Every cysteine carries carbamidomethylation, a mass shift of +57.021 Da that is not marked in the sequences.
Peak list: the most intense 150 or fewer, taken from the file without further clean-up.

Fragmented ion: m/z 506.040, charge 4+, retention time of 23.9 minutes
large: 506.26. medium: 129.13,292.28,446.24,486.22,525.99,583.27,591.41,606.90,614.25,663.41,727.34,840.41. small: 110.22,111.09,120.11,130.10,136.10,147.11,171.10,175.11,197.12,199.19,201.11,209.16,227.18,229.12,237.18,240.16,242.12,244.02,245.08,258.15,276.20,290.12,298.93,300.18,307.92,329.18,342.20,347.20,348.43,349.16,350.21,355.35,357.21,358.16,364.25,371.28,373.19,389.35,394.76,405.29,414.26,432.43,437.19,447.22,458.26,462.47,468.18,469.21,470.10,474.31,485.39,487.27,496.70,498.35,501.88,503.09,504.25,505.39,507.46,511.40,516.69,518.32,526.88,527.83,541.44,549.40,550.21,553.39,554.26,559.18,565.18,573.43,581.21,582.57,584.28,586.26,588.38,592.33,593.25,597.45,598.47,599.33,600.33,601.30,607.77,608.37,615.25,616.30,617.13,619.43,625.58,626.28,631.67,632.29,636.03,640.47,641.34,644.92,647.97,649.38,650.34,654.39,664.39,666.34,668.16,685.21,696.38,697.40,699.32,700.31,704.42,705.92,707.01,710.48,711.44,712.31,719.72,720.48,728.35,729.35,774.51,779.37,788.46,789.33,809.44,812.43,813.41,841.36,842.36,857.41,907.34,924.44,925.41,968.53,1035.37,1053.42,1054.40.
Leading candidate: SRIEQLLKEDIIHVAEK
Confidence: almost certain, 99%
Mods: none
Theoretical neutral mass: 2020.1317 Da
Cleavages seen: 15 of 16
Protein: GM14169p (Mad1, Q95S25)
Protein positions: 365-381
Protein's organism: Drosophila melanogaster
Ion assignments: 110.22 = imm(H), 129.13 = y1-H2O, 147.11 = y1, 244.02 = b2, 258.15 = y2-H2O, 276.20 = y2, 292.28 = y5 2+, 347.20 = y3, 357.21 = b3, 364.25 = b6 2+, 446.24 = y4, 447.22 = y4 isotope, 468.18 = b4-H2O, 469.21 = b4-NH3, 486.22 = b4, 487.27 = b4 isotope, 525.99 = b13 3+, 549.40 = b9 2+, 583.27 = y5, 584.28 = y5 isotope, 591.41 = y10 2+, 606.90 = b10 2+, 614.25 = b5, 615.25 = b5 isotope, 647.97 = y11 2+, 663.41 = b11 2+, 696.38 = y6, 704.42 = y12 2+, 727.34 = b6, 728.35 = b6 isotope, 788.46 = b13 2+, 809.44 = y7, 812.43 = a7, 840.41 = b7, 841.36 = b7 isotope, 924.44 = y8, 925.41 = y8 isotope, 968.53 = b8, 1053.42 = y9, 1054.40 = y9 isotope

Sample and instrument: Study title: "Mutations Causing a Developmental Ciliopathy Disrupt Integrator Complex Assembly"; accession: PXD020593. The study covers Drosophila melanogaster and Homo sapiens. Protein digestion was performed with trypsin. Instrument used: Orbitrap Fusion. The fragment scans are low resolution (about ±0.5 m/z).